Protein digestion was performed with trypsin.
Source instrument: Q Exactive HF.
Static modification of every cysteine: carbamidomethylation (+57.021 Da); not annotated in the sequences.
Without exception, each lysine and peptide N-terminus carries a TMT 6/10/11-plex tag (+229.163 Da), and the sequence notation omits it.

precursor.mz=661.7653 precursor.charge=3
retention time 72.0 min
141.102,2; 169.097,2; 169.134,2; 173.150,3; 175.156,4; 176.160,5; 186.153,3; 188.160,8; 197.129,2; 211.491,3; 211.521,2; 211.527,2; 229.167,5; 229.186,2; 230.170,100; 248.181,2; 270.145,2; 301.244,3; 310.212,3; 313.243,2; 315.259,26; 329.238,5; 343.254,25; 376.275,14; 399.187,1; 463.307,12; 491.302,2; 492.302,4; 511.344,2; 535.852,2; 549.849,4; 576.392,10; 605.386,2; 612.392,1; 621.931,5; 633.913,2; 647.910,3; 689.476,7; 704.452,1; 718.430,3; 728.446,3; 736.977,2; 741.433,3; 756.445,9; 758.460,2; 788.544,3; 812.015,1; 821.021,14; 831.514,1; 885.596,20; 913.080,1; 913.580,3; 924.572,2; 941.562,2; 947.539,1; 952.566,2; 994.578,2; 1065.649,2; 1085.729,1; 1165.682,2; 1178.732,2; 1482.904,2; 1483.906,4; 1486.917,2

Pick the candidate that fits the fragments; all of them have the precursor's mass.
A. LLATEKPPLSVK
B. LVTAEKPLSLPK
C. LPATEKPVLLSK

C, LPATEKPVLLSK. Per candidate, the matched b and y ions number 3 for A, 3 for B and 16 for C.

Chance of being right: 99%
Identified fragments:
internal PA-CO	141.10
internal PA	169.10
internal PV-CO	169.13
internal PV	197.13
intact tag	230.17
internal PAT	270.15
internal PVL	310.21
a1	315.26
b1	343.25
y1	376.28
internal PATE	399.19
y2	463.31
b3	511.34
b6(2+)	549.85
y3	576.39
b4	612.39
y7(2+)	621.93
b8(2+)	647.91
y4	689.48
b9(2+)	704.45
y9(2+)	736.98
b5	741.43
internal PATEK	756.45
y5	788.54
y11-H2O(2+)	812.02
y11(2+)	821.02
y6	885.60